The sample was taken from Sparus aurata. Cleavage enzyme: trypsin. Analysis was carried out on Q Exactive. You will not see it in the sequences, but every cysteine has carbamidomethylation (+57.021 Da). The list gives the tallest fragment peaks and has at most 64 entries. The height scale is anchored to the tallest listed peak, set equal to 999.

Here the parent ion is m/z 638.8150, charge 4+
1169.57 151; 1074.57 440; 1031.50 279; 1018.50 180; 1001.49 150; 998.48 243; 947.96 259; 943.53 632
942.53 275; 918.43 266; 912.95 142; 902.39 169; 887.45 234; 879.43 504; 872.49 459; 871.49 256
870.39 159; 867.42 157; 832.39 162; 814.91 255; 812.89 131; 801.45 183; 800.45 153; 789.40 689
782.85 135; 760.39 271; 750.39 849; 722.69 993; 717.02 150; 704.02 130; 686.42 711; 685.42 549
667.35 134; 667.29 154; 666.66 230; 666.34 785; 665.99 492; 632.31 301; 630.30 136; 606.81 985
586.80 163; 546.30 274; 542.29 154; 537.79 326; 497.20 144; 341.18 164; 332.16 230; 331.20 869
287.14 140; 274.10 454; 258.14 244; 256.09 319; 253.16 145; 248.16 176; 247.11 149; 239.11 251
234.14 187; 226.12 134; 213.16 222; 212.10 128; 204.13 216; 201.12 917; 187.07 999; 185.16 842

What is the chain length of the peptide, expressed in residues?
24 residues long.

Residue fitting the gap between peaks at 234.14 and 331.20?
The observed gap, 97.06, agrees with the residue mass of proline (P), 97.05.

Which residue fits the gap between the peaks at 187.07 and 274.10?
Subtraction gives 87.03, which matches the residue mass of serine (S) (87.03).

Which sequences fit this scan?
GESLGITHEEPAPHRPTSNPNPSK (confidence 99%)

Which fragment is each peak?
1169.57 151 [unassigned]; 1074.57 440 [unassigned]; 1031.50 279 [unassigned]; 1018.50 180 [unassigned]; 1001.49 150 [unassigned]; 998.48 243 [y18²⁺]; 947.96 259 [y17²⁺]; 943.53 632 [unassigned]
942.53 275 [unassigned]; 918.43 266 [unassigned]; 912.95 142 [unassigned]; 902.39 169 [unassigned]; 887.45 234 [unassigned]; 879.43 504 [y16²⁺]; 872.49 459 [unassigned]; 871.49 256 [unassigned]
870.39 159 [unassigned]; 867.42 157 [unassigned]; 832.39 162 [unassigned]; 814.91 255 [y15²⁺]; 812.89 131 [unassigned]; 801.45 183 [unassigned]; 800.45 153 [unassigned]; 789.40 689 [y22³⁺]
782.85 135 [unassigned]; 760.39 271 [y21³⁺]; 750.39 849 [y14²⁺]; 722.69 993 [y20³⁺]; 717.02 150 [unassigned]; 704.02 130 [unassigned]; 686.42 711 [unassigned]; 685.42 549 [unassigned]
667.35 134 [unassigned]; 667.29 154 [unassigned]; 666.66 230 [unassigned]; 666.34 785 [y12²⁺]; 665.99 492 [y18³⁺]; 632.31 301 [y17³⁺]; 630.30 136 [unassigned]; 606.81 985 [unassigned]
586.80 163 [unassigned]; 546.30 274 [unassigned]; 542.29 154 [y5]; 537.79 326 [unassigned]; 497.20 144 [internal THEE]; 341.18 164 [unassigned]; 332.16 230 [unassigned]; 331.20 869 [y3]
287.14 140 [unassigned]; 274.10 454 [b3]; 258.14 244 [internal SLG]; 256.09 319 [b3-H2O]; 253.16 145 [unassigned]; 248.16 176 [unassigned]; 247.11 149 [unassigned]; 239.11 251 [internal TH]
234.14 187 [y2]; 226.12 134 [unassigned]; 213.16 222 [unassigned]; 212.10 128 [internal NP]; 204.13 216 [unassigned]; 201.12 917 [unassigned]; 187.07 999 [b2]; 185.16 842 [unassigned]
Looks chimeric with: SLMAADPEIAKK (2+), giving b2 201.12, b3 332.16, y6 685.42, y7 800.45, y8 871.49